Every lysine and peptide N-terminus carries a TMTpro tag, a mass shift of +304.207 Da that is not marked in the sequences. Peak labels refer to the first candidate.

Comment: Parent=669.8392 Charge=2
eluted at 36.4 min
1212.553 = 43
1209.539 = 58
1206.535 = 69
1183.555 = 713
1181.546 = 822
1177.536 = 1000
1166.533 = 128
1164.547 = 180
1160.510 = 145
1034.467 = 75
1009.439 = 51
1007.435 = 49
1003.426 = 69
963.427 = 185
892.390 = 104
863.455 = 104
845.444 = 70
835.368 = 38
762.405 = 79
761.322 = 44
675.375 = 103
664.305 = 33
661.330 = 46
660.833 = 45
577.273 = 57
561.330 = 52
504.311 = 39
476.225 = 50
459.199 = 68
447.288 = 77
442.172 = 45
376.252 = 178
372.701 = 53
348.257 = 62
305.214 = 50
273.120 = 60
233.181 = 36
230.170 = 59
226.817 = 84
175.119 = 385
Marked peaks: y1 +R (175.119) | y3 +WD (476.225) | y4 +T (577.273) | y5 +S (664.305) | y7 +GN (835.368) | y8 +G (892.390) | y9 +A (963.427) | b1 +A (376.252) | b2 +A (447.288) | b3 +G (504.311) | b4 +G (561.330) | b5 +N (675.375) | b6 +S (762.405) | b7 +T (863.455) | y2-NH3 (273.120) | y3-NH3 (459.199) | y6-NH3 (761.322) | b7-H2O (845.444) | a1 (348.257) | p-H2O++ (660.833) | p-NH3++ (661.330) | tag ion (305.214)
Potential peptides:
* AAGGNSTWDR (confidence 99%)
Modifications: only the fixed ones | Molecular formula: C50[13C]7H88N16[15N]2O19 | Calculated mass: 1337.6649 Da | Bond coverage: 8 of 9 | Protein match: Activator of Hsp90 ATPase homologue 1/2-like C-terminal domain-containing protein (Bd3667, Q6MH87) | Position in protein: 134-143 | Protein's organism: Bdellovibrio bacteriovorus | Measured neutral mass: 1337.664 Da | Residues the ladder does not order: W8-D9

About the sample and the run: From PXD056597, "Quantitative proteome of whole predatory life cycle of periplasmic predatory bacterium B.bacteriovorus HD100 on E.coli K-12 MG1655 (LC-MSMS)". organism=Bdellovibrio bacteriovorus HD100. Recorded for this sample: strain: HD100 and K-12 MG1655; material: cell pellet; genotype: wild type; medium: Ca/HEPES buffer. Proteolytic enzyme: trypsin. The mass spectrometer used for acquisition was Orbitrap Fusion Lumos.